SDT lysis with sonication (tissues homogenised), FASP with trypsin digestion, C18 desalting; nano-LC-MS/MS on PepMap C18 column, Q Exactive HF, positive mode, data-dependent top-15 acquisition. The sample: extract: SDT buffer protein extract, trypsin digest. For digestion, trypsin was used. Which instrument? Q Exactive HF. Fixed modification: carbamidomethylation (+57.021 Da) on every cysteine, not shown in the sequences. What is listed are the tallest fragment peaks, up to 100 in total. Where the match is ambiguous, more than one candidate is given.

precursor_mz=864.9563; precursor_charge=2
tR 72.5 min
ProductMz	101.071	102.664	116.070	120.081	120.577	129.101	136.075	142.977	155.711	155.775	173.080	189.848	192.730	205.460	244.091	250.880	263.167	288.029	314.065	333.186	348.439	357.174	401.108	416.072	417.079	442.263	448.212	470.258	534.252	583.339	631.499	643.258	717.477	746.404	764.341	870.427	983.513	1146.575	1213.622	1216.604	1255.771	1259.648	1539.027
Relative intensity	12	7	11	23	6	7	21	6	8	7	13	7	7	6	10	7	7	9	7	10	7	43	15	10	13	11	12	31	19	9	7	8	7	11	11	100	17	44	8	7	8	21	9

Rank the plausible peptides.
#1 LDQLIYIPLPDDASR (confidence 90%)

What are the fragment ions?
101.071  Imm-Q
136.075  Imm-Y
244.091  internal DQ
333.186  y3
357.174  b3
442.263  a4
448.212  y4
470.258  b4
583.339  b5
643.258  y6-17
746.404  b6
870.427  y8
983.513  y9
1146.575  y10
1259.648  y11